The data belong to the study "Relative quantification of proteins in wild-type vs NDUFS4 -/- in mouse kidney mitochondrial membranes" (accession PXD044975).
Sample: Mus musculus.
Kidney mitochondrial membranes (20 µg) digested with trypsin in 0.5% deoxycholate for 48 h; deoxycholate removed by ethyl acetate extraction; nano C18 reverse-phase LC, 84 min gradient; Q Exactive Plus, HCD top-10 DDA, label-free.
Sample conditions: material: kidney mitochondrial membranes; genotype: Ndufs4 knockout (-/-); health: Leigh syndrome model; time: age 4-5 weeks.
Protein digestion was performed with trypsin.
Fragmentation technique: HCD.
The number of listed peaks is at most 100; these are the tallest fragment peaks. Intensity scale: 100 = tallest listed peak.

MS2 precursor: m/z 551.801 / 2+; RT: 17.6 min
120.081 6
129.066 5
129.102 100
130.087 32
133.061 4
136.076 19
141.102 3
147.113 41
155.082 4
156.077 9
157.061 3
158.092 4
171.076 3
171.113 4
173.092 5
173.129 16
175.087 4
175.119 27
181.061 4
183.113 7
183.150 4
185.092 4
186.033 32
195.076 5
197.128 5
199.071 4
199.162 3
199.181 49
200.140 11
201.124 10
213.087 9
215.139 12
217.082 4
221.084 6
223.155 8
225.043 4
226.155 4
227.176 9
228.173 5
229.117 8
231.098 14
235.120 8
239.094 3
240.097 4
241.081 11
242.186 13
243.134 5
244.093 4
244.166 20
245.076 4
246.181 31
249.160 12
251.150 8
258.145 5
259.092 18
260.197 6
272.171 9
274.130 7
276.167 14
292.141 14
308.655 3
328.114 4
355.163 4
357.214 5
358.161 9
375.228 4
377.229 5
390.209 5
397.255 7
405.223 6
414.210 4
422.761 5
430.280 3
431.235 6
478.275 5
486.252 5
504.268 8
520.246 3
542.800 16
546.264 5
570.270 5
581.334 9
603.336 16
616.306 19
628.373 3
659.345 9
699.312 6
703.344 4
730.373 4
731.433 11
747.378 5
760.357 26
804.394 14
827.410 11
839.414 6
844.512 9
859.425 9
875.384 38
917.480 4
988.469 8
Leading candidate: EELKVEEVK
Confidence in the match: almost certain, 99%
Intensity explained: 35%; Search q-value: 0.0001; Protein's organism: Mus musculus; Precursor neutral mass: 1101.587 Da
Interpreted peaks:
y1+ 147.113
y2+ 246.181
y3+ 375.228
y4+ 504.268
y5+ 603.336
y6+ 731.433
y7+ 844.512
y7++ 422.761
b2+ 259.092
y1-H2O+ 129.102
y1-NH3+ 130.087
y2-H2O+ 228.173
y3-H2O+ 357.214
y4-H2O+ 486.252
y8-H2O++ 478.275
b2-H2O+ 241.081
b5-H2O+ 581.334
b7-H2O+ 839.414
a2+ 231.098
precursor-H2O++ 542.800
int VEE 358.161